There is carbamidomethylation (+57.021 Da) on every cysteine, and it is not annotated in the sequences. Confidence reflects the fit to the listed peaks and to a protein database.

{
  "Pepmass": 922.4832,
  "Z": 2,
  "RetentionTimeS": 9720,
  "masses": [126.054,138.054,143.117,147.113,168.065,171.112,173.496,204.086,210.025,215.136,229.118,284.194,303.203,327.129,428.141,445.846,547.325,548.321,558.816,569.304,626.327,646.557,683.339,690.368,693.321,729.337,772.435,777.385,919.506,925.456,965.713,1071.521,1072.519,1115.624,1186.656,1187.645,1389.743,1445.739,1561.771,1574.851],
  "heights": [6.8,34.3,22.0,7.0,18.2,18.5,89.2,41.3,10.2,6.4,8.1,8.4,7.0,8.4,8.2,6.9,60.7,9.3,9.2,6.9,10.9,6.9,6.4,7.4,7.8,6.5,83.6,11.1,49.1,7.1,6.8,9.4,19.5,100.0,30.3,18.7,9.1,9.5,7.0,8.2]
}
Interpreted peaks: y1 147.113 | y3 303.203 | y5 547.325 | y7 772.435 | y8 919.506 | y10 1115.624 | y11 1186.656 | y14 1445.739 | b2 171.112 | b3 284.194 | b8 729.337 | b10 925.456 | b11 1072.519 | a2 143.117 | int. LD 229.118 | int. PVFPQ 569.304 | int. PQPFGV 626.327
Best hit: GILDGN[Deamidated]SAPVFPQPFGVK
Match probability: 95%
Mods: deamidation on N6 | Molecular formula: C86H130N20O25 | Cleavages seen: 10 of 17 | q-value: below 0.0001 | Protein: ADP-ribosylhydrolase ARH1 (Adprh, P54923) | Organism: Mus musculus | Measured neutral mass: 1842.952 Da

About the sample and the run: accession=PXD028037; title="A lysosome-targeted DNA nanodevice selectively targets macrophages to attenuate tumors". The biological material was derived from Mus musculus. Cells lysed in 4% sodium deoxycholate, reduced with DTT, alkylated with iodoacetamide, trypsin digested overnight, SDC removed by TFA precipitation, desalted on Oasis HLB µElution plate; LC-MS/MS on Orbitrap Fusion Lumos. Cleaved with trypsin. The fragmentation method was HCD, and the measurements were made on Orbitrap Fusion Lumos.